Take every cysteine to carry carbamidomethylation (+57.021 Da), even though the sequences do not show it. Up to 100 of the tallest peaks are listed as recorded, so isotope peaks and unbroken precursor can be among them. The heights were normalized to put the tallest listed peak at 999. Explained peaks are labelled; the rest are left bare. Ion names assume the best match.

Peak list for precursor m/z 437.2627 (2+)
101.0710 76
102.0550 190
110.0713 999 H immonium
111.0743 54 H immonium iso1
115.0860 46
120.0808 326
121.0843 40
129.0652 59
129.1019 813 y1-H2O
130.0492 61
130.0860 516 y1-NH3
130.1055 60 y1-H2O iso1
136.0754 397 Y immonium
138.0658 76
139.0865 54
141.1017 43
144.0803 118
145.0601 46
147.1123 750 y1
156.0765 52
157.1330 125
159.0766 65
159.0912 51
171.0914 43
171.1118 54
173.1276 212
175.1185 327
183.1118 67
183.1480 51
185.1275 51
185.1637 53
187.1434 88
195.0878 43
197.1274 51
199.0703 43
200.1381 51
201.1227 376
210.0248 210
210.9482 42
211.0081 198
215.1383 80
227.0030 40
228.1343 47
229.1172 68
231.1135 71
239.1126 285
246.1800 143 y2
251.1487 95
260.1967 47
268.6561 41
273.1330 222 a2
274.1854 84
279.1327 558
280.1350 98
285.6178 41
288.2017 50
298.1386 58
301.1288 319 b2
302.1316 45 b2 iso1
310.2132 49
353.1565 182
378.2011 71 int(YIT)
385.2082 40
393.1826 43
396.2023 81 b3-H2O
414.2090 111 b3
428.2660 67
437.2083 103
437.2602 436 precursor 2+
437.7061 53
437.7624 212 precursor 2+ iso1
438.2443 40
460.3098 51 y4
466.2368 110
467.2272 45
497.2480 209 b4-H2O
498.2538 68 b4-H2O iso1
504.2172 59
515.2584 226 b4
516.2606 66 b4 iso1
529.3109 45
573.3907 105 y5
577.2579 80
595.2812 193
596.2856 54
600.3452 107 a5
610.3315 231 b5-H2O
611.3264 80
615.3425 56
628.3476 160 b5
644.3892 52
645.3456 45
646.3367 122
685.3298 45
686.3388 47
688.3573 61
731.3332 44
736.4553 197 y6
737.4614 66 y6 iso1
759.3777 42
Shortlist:
1. HYITIVK (99%)
Modifications: none; Mass error: -1.3 ppm; Explained intensity: 50%; Observed mass: 872.511 Da

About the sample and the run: Origin (species): Homo sapiens. Proteolytic enzyme: trypsin. The peptide ions were fragmented by HCD; the mass spectrometer was Q Exactive.